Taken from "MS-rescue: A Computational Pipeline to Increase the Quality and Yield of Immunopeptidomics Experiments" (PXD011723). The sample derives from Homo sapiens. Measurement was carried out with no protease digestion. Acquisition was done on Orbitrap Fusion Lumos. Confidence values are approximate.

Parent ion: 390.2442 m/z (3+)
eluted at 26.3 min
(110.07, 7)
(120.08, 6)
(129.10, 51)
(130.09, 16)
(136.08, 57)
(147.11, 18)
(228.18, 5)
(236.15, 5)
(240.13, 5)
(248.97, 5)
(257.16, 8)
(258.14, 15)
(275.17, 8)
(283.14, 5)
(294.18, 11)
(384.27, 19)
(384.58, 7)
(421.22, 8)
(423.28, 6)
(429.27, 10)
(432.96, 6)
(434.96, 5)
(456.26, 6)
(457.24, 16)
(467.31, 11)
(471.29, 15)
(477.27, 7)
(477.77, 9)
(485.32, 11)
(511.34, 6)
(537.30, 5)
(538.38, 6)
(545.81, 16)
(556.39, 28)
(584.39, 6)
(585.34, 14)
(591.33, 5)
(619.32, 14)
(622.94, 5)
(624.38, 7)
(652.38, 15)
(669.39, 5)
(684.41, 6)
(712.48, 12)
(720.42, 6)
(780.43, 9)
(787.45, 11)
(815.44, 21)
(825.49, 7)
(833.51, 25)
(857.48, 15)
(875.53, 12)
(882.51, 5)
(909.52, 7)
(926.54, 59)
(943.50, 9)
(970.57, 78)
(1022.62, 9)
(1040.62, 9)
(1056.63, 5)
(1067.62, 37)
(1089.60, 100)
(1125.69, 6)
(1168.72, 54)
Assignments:
m/z 120.08: b2-17^2
m/z 129.10: y1-18
m/z 130.09: y1-17
m/z 136.08: imm Y
m/z 147.11: y1
m/z 228.18: a2
m/z 294.18: y2
m/z 384.27: b3
m/z 429.27: b7-18^2
m/z 457.24: y3
m/z 467.31: b4-18
m/z 485.32: b4
m/z 556.39: a5
m/z 584.39: b5
m/z 585.34: y4
m/z 684.41: y5
m/z 712.48: b6
m/z 1022.62: b8
m/z 1168.72: parent
Likeliest peptide: RVKTVKYFK, 0.99
Molecular formula: C56H93N15O12; Calculated monoisotopic mass: 1167.7128 Da; Mass error: -1.7 ppm; Intensity explained: 36%; Bonds covered: 6 of 8; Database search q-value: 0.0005; Species: Homo sapiens; Measured neutral mass: 1167.711 Da